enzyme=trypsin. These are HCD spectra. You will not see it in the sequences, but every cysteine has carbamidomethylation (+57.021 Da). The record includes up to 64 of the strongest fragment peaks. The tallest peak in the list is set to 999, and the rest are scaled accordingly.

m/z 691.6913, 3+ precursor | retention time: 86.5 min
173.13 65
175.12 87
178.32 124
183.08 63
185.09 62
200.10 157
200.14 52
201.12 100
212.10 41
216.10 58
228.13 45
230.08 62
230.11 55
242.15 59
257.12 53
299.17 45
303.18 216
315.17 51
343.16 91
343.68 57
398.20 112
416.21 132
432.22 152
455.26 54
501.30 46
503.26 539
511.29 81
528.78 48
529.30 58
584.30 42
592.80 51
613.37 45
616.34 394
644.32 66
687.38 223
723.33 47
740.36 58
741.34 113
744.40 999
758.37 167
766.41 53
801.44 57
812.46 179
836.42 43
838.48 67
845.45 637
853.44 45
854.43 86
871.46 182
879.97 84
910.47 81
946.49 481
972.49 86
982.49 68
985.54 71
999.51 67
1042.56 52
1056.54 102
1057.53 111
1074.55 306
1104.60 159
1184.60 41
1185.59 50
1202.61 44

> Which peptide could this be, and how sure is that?
LSNTLDNLQQTTGAIAEQR, 0.99

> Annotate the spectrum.
175.12 is y_1 | 303.18 is y_2 | 432.22 is y_3 | 503.26 is y_4 | 616.34 is y_5 | 687.38 is y_6 | 744.40 is y_7 | 845.45 is y_8 | 946.49 is y_9 | 1074.55 is y_10 | 1202.61 is y_11 | 201.12 is b_2 | 315.17 is b_3 | 416.21 is b_4 | 529.30 is b_5 | 644.32 is b_6 | 758.37 is b_7 | 871.46 is b_8 | 999.51 is b_9 | 1056.54 is y_10-H2O | 1057.53 is y_10-NH3 | 528.78 is y_10-H2O²⁺ | 1184.60 is y_11-H2O | 1185.59 is y_11-NH3 | 592.80 is y_11-H2O²⁺ | 398.20 is b_4-H2O | 511.29 is b_5-H2O | 740.36 is b_7-H2O | 741.34 is b_7-NH3 | 853.44 is b_8-H2O | 854.43 is b_8-NH3 | 982.49 is b_9-NH3 | 173.13 is a_2 | 501.30 is a_5 | 200.14 is internal NL-CO | 212.10 is internal QT-H2O | 216.10 is internal NT | 228.13 is internal NL | 230.08 is internal DN | 230.11 is internal QT | 242.15 is internal LQ | 257.12 is internal QQ | 343.16 is internal LDN

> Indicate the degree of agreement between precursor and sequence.
The calculated m/z comes out at 691.6905, for an error of +1.1 ppm.